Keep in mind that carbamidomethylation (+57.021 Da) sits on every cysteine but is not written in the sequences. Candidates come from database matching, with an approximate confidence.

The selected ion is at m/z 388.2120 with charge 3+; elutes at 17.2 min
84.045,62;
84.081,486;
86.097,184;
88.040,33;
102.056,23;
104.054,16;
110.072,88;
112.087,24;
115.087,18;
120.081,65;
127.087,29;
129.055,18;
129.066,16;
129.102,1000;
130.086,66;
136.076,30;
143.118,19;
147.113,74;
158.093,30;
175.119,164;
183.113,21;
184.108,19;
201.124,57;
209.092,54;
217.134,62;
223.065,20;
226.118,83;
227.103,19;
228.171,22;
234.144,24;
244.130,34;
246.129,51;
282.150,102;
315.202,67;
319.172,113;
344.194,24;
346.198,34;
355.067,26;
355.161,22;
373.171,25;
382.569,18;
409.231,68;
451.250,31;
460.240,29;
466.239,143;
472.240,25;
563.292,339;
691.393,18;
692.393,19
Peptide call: DKEVKPFSGR - 98%
Modifications: none | Calculated monoisotopic mass: 1161.6142 Da | Error: -0.0 ppm | Explained intensity: 47% | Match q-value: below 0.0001 | Source protein: SCP domain-containing protein (DPMN_150583, A0A9D4FEU9) | Residues: 103-112 | Precursor neutral mass: 1161.614 Da
Peaks accounted for: E-H2O immonium at 84.045; K-NH3 immonium at 84.081; a1 at 88.040; E immonium at 102.056; R-NH3 immonium at 112.087; F immonium at 120.081; y1-NH3 at 158.093; y1 at 175.119; b2-H2O at 226.118; b2-NH3 at 227.103; b2 at 244.130; y5++ at 282.150; y3 at 319.172; y6++ at 346.198; b3-H2O at 355.161; b3 at 373.171; y8-H2O++ at 451.250; y4 at 466.239; b4 at 472.240; y5 at 563.292; y6 at 691.393

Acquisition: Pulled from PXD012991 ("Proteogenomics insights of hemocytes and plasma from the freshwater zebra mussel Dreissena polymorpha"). Source organism: Dreissena polymorpha. The digestion used trypsin. MS/MS acquired on Q Exactive.